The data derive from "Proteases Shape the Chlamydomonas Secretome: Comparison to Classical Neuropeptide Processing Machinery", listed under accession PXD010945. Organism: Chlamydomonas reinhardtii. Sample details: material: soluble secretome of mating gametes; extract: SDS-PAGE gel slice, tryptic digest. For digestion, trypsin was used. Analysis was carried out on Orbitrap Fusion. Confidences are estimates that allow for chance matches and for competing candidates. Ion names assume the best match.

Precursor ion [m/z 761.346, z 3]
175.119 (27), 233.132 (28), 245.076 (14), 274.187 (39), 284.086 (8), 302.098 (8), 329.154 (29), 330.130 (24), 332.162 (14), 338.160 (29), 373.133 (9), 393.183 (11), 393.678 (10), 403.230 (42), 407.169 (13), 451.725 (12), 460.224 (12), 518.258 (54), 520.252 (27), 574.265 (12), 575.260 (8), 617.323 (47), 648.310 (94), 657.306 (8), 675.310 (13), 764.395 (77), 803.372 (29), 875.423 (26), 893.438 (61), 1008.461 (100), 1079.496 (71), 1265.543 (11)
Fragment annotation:
y1 175.119
y2 274.187
y3 403.230
y4 518.258
y5 617.323
y6 764.395
y7 893.438
y8 1008.461
y9 1079.496
b3 332.162
b4 460.224
b5 574.265
b6 675.310
b7 803.372
y7-H2O 875.423
b6-H2O 657.306
a2 233.132
DE internal 245.076
DDA internal 302.098
VDD internal 330.130
DDAA internal 373.133
Candidate: M(+15.99)IAQNTQVDDAADEFVDEVR (prob. 0.99)
Modified residues: oxidation on M1
Molecular formula: C94H148N26O38S
Matched intensity: 74%
Bonds covered: 14 of 19
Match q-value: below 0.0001
From protein: Glycerol-3-phosphate dehydrogenase [NAD(+)] (CHLRE_10g421700v5, A0A2K3D977)
Location: 338-357
Organism: Chlamydomonas reinhardtii
Neutral mass: 2281.016 Da